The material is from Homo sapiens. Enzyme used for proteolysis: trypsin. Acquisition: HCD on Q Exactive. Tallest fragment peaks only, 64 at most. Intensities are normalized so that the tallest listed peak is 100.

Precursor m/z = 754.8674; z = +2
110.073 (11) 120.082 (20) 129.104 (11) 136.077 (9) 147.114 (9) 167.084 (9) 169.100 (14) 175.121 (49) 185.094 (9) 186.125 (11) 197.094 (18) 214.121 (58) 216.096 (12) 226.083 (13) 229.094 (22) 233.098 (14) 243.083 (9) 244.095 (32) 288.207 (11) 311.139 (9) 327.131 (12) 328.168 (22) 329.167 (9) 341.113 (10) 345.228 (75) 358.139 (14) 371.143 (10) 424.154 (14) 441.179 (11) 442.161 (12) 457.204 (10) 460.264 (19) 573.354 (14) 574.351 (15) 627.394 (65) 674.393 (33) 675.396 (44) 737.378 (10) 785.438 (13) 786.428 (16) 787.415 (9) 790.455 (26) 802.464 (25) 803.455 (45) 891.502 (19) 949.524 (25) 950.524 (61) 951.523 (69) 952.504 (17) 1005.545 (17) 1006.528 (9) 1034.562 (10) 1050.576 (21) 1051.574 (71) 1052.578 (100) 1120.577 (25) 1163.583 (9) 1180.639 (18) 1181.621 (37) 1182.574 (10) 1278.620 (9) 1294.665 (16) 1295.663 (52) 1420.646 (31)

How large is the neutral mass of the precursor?
1507.720 Da, found by subtracting 1.00728 from the m/z and multiplying the difference by 2.

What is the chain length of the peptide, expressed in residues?
12 residues in total.

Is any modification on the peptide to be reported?
Nope.

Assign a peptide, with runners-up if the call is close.
EMQDNTYPEILR, 99%

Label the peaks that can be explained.
y1 175.121
y2 288.207
y5 627.394
y6 790.455
y7 891.502
y8 1005.545
y9 1120.577
b2-18 243.083
b3-18 371.143
a2 233.098
immonium Y 136.077

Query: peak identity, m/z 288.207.
m/z 288.207 is labelled y2, which refers to the last 2 residues (LR), charge 1+.